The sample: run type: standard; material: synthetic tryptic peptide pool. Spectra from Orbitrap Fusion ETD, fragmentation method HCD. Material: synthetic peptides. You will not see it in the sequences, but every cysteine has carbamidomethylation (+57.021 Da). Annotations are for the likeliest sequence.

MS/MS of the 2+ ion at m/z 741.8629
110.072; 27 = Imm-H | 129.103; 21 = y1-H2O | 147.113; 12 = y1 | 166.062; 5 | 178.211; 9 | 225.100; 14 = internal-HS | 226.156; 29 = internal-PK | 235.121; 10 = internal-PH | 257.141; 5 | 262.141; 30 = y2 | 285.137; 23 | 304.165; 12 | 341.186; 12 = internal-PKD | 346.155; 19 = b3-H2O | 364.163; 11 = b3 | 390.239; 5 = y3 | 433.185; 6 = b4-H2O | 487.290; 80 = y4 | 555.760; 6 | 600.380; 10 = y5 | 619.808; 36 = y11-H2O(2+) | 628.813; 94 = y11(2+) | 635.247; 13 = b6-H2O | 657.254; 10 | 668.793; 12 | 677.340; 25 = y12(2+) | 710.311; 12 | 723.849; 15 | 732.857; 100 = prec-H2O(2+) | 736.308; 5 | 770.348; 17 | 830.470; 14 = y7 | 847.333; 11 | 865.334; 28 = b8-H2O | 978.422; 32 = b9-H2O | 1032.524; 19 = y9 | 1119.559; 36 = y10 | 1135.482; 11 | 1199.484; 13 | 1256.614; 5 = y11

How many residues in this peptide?
13 residues.

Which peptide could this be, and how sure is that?
- EPHSSDTELPKDK, 99%